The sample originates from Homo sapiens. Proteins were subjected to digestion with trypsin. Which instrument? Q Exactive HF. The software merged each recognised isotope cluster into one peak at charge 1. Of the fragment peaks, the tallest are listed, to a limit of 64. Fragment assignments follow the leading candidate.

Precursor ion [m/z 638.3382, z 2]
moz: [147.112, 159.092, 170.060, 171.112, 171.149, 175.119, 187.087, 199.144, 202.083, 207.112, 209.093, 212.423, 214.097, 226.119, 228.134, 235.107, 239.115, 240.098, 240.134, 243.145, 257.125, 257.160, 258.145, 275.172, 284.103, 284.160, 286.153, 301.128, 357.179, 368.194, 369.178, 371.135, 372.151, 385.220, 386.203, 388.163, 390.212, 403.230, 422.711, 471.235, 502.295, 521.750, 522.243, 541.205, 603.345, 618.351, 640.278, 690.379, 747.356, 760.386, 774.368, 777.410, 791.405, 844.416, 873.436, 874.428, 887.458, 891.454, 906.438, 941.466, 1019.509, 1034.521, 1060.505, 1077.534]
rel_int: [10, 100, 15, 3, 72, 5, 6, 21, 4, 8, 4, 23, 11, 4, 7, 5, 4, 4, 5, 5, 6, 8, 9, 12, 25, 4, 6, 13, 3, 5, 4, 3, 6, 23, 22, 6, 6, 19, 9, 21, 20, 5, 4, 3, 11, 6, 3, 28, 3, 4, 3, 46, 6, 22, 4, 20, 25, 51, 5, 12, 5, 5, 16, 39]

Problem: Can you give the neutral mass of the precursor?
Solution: 1274.662 Da, the result of (m/z minus 1.00728) times 2.

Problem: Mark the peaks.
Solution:
y1 +K: 147.112
y2 +Q: 275.172
y3 +Q: 403.230
y4 +V: 502.295
y5 +T: 603.345
y6 +S: 690.379
y7 +S: 777.410
y8 +N: 891.454
y9 +W: 1077.534
b2 +VV: 199.144
b3 +W: 385.220
b7: 774.368
b8 +V: 873.436
y2-H2O: 257.160
y2-NH3: 258.145
y3-NH3: 386.203
y7-NH3: 760.386
y8-NH3: 874.428
y9-NH3: 1060.505
a2: 171.149
NS internal: 202.083
VQ internal: 228.134
QQ internal: 257.125
VW internal: 286.153
WN internal: 301.128
WNS internal: 388.163
imm W: 159.092

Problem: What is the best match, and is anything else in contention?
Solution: VVWNSSTVQQK
Certainty: firm